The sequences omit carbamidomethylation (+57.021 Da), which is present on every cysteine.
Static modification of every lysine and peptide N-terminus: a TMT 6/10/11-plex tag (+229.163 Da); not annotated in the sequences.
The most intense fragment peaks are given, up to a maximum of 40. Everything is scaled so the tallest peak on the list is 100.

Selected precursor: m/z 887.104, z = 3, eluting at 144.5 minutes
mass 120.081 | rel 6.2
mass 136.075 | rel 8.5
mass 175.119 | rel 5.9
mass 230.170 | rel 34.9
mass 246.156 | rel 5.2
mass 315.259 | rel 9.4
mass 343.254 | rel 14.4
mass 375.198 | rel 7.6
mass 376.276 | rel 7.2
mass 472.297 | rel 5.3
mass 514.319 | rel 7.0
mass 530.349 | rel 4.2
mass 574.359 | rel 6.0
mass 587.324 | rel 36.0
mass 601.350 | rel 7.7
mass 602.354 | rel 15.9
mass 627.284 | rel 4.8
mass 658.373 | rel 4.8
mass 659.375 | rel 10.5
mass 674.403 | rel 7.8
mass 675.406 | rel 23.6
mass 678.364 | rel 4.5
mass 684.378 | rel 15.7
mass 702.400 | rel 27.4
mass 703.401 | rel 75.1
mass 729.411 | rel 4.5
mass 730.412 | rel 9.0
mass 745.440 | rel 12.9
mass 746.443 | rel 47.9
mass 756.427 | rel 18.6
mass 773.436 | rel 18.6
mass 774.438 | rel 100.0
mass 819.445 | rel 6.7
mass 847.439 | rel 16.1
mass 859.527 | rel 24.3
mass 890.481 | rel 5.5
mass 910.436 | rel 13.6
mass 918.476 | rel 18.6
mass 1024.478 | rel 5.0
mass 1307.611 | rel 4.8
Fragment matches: 175.119: y_1 +R; 246.156: y_2 +A; 375.198: y_3 +E; 627.284: y_5 +HD; 910.436: y_8 +PSV; 1024.478: y_9 +N; 1307.611: y_11 +PW; 343.254: b_1 +I; 472.297: b_2 +E; 587.324: b_3 +D; 684.378: b_4 +P; 847.439: b_5 +Y; 918.476: b_6 +A; 315.259: a_1; 819.445: a_5; 890.481: a_6; 120.081: imm. F; 136.075: imm. Y; 230.170: intact tag
Putative peptide: IEDPYAISFSPWNPSVHDEAR
Certainty: secure, 99%
Modifications: only the fixed ones
Explained intensity: 34%
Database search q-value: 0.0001
Observed mass: 2658.290 Da

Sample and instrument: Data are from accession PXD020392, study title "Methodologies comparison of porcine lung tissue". In terms of species, the sample is from Sus scrofa domesticus. Recorded for this sample: material: lung tissue; tmt mix: control and hydrogen sulfide inhalation lung samples; fraction: fraction 4. The peptides result from digestion with trypsin. Fragmentation by HCD; spectra measured on Orbitrap Fusion Lumos.